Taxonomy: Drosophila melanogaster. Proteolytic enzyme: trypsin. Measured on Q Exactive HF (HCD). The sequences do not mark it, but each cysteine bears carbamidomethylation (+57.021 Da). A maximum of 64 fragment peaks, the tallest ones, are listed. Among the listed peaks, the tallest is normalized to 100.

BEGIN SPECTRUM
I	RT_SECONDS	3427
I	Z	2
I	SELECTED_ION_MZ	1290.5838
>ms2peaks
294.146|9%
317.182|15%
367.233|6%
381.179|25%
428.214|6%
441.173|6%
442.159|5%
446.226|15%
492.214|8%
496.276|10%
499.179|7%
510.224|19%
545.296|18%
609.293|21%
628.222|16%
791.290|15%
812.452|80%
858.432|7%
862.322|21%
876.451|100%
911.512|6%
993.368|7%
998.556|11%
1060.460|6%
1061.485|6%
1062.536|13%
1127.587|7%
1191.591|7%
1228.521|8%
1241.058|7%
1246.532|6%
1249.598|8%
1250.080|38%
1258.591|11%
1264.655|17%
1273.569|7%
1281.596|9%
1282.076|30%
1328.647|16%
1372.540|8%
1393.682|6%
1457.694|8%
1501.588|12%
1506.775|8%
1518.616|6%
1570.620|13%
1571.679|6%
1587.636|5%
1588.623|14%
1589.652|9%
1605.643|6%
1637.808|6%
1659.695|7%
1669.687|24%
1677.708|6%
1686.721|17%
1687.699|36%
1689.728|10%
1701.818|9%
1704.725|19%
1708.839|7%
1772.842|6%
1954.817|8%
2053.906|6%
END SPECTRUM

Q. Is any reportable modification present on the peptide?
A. Yes, as follows: oxidation on M22.

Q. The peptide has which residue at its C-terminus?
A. Lysine, i.e. K.

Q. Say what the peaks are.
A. y2 at 294.146; y3-CH4SO at 317.182; int. VPGI at 367.233; y3 at 381.179; b4-H2O at 441.173; b4-NH3 at 442.159; y4-CH4SO at 446.226; y4-H2O at 492.214; int. PGIVE at 496.276; b5-NH3 at 499.179; y4 at 510.224; y5-CH4SO at 545.296; y5 at 609.293; b6-NH3 at 628.222; b7-NH3 at 791.290; y8-CH4SO at 812.452; y8-H2O at 858.432; b8-NH3 at 862.322; y8 at 876.451; y9-CH4SO at 911.512; b9-NH3 at 993.368; y10-CH4SO at 998.556; y19++ at 1061.485; y10 at 1062.536; y11-CH4SO at 1127.587; y11 at 1191.591; y12-CH4SO at 1264.655; parent-H2O++ at 1281.596; parent-NH3++ at 1282.076; y12 at 1328.647; b12-NH3 at 1372.540; y13 at 1457.694; b13-NH3 at 1501.588; y14-CH4SO at 1506.775; b13 at 1518.616; b14-H2O at 1587.636; b14-NH3 at 1588.623; b14 at 1605.643; y15-CH4SO at 1637.808; b15-H2O at 1686.721; b15-NH3 at 1687.699; y15 at 1701.818; b15 at 1704.725; y16 at 1772.842; b18-NH3 at 1954.817; b19-NH3 at 2053.906

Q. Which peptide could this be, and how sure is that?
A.
* QNTDGEYAMLEHESVPGIVESM[+15.9949]K: 0.99

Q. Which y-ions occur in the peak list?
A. y2, y3, y4, y5, y8, y10, y11, y12, y13, y15, y16 and y19.